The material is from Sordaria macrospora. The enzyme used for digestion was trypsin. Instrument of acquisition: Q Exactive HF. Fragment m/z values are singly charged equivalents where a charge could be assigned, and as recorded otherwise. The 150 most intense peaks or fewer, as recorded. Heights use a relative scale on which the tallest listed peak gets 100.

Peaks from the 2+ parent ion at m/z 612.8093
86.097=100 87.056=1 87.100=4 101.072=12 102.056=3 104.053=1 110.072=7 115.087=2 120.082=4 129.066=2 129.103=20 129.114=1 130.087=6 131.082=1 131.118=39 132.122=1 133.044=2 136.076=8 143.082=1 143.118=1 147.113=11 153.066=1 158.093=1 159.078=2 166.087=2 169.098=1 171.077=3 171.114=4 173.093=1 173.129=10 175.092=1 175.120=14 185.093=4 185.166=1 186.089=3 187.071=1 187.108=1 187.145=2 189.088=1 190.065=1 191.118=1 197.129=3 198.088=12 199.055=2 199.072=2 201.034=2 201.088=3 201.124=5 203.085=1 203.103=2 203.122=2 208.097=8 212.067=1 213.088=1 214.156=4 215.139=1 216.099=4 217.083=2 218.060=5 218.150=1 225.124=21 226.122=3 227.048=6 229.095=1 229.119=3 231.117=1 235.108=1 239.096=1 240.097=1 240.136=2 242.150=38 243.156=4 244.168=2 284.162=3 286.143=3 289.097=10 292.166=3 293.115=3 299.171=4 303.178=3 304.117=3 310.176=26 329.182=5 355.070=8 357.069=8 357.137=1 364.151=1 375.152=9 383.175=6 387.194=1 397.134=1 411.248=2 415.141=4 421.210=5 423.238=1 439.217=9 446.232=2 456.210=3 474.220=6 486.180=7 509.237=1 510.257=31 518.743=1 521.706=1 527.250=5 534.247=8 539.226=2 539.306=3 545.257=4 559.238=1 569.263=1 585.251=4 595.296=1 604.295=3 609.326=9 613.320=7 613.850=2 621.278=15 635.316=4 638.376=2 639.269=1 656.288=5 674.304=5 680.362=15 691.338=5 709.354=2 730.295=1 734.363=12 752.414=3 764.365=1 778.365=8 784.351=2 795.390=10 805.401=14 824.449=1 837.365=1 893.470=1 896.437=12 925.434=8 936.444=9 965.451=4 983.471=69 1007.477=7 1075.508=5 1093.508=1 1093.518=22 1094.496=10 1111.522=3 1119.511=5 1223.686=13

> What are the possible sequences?
IQSTDAVAEYK (confidence 99%)

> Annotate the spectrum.
y1	147.113
y2	310.176
y3	439.217
y4	510.257
y5	609.326
y6	680.362
y7	795.390
y8	896.437
y9	983.471
y10	1111.522
b2	242.150
b3	329.182
b5	545.257
y1-H2O	129.103
y1-NH3	130.087
y2-H2O	292.166
y3-H2O	421.210
y7-NH3	778.365
y9-H2O	965.451
y10-H2O	1093.518
y10-NH3	1094.496
b2-NH3	225.124
b5-H2O	527.250
a2	214.156
p-NH3++	604.295
internal-AV-CO	143.118
internal-DA-CO	159.078
internal-ST-H2O	171.077
internal-AV	171.114
internal-AE-CO	173.093
internal-DA	187.071
internal-ST	189.088
internal-QS-H2O	198.088
internal-TD-H2O	199.072
internal-AE	201.088
internal-QS	216.099
internal-TD	217.083
internal-EY	293.115
internal-STD	304.117
internal-AEY	364.151
internal-STDA	375.152
L/I immonium	86.097
Q immonium	101.072
E immonium	102.056
Y immonium	136.076
L/I immonium 13C	87.100
b2 13C	243.156

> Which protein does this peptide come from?
Phosphopantothenate-cysteine ligase (SMACR_05243, A0A8S8ZTD0), residues 210 to 220.

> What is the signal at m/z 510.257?
The m/z 510.257 peak is y4, meaning the last 4 residues (AEYK), charge 1+.